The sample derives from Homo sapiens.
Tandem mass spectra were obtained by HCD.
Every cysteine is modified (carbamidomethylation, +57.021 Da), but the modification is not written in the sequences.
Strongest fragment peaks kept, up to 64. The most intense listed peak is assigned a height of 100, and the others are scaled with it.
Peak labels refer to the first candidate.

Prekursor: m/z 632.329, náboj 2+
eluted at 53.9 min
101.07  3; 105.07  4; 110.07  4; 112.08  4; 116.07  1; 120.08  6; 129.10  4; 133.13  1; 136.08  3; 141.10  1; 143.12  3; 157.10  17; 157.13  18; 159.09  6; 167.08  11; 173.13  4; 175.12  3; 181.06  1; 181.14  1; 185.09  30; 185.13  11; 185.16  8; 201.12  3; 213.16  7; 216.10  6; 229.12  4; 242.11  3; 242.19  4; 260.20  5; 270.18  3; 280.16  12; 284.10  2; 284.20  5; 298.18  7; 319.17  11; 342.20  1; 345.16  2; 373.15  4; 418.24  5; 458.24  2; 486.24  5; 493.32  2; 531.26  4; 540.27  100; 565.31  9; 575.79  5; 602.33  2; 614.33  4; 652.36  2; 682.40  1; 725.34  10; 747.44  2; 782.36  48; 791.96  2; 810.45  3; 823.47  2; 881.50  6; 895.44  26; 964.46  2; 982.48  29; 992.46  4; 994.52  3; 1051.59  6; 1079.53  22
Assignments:
| m/z | ion |
|---|---|
| 175.12 | y1 |
| 319.17 | y3 |
| 418.24 | y4 |
| 565.31 | y5 |
| 725.34 | y6 |
| 782.36 | y7 |
| 895.44 | y8 |
| 982.48 | y9 |
| 1079.53 | y10 |
| 540.27 | y10^2 |
| 575.79 | y11^2 |
| 185.13 | b2 |
| 964.46 | y9-H2O |
| 531.26 | y10-H2O^2 |
| 157.13 | a2 |
| 129.10 | internal VG-CO |
| 157.10 | internal VG |
| 167.08 | internal PS-H2O |
| 173.13 | internal SL-CO |
| 185.09 | internal PS |
| 201.12 | internal SL |
| 280.16 | internal PSL-H2O |
| 298.18 | internal PSL |
| 120.08 | immonium F |
Best hit: LAPSLGCFVGSR
Estimated probability: 99%
Chemical formula: C55H90N16O16S
Intensity explained: 75%
Bond coverage: 10 of 11
Source protein: Translocator protein (TSPO, P30536)
Protein's organism: Homo sapiens
Residues the ladder does not order: G10-S11